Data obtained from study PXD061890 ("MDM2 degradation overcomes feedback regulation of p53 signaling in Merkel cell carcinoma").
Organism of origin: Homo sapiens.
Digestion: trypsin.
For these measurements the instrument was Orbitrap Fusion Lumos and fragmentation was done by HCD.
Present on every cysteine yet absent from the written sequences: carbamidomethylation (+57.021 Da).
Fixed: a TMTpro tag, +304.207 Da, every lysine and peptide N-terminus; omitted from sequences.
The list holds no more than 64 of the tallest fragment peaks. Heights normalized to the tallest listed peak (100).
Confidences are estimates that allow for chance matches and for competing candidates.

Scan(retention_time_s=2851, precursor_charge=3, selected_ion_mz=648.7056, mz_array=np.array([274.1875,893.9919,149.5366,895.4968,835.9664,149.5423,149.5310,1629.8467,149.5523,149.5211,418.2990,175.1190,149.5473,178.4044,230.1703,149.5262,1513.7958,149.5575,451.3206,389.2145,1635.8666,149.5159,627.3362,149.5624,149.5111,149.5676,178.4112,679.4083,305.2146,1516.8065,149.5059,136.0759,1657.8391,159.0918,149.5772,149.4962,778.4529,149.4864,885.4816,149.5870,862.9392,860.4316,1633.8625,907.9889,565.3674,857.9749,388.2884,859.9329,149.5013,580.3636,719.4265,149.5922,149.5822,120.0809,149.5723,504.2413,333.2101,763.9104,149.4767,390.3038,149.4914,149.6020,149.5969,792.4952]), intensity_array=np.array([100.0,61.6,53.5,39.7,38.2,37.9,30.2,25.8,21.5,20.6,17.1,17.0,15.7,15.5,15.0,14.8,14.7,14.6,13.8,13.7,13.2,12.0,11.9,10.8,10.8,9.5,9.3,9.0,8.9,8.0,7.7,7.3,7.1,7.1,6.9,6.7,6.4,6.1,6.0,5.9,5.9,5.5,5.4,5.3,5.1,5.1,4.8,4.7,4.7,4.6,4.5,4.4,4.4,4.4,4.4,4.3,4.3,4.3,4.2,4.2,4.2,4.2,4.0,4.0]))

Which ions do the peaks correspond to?
175.1190: y1
274.1875: y2
389.2145: y3
504.2413: y4
763.9104: y10^2
418.2990: b1
565.3674: b2
679.4083: b3
792.4952: b4
778.4529: b8^2
835.9664: b9^2
390.3038: a1
120.0809: imm. F
305.2146: intact tag

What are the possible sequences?
LFNLSKEDDVR 0.99

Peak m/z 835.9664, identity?
That peak, m/z 835.9664, is b9^2: the first 9 residues (LFNLSKEDD), charge 2+.

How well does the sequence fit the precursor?
Expected m/z 648.7064; deviation -1.2 ppm.

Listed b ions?
b1, b2, b3, b4, b8 and b9.